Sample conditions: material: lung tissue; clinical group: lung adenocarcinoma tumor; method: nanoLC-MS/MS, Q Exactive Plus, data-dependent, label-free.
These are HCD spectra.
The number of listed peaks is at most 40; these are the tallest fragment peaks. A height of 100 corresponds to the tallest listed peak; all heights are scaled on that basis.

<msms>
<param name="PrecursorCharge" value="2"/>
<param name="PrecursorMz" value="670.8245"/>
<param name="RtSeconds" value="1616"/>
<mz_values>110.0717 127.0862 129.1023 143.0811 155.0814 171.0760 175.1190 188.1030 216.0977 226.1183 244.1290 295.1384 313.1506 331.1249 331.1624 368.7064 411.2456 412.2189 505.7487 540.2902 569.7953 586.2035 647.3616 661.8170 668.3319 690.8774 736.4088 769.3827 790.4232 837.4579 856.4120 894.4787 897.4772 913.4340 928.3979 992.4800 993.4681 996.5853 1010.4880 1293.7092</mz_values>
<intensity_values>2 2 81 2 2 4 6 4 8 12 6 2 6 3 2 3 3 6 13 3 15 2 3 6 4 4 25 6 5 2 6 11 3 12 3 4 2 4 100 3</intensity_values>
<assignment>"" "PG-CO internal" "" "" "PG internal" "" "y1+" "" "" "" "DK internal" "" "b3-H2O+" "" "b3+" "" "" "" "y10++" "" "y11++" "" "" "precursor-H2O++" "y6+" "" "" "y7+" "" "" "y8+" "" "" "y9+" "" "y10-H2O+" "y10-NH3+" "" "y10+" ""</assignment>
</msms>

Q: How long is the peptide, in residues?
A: Its length is 13 residues.

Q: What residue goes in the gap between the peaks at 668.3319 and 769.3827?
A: With a residue mass of 101.0477, threonine (T) matches the gap of 101.0508.

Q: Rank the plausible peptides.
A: {"SDKPGSTSTASFR": 0.99}

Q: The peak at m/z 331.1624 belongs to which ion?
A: The ion b3+ accounts for m/z 331.1624: the first 3 residues (SDK), charge 1+.

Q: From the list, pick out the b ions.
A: b3.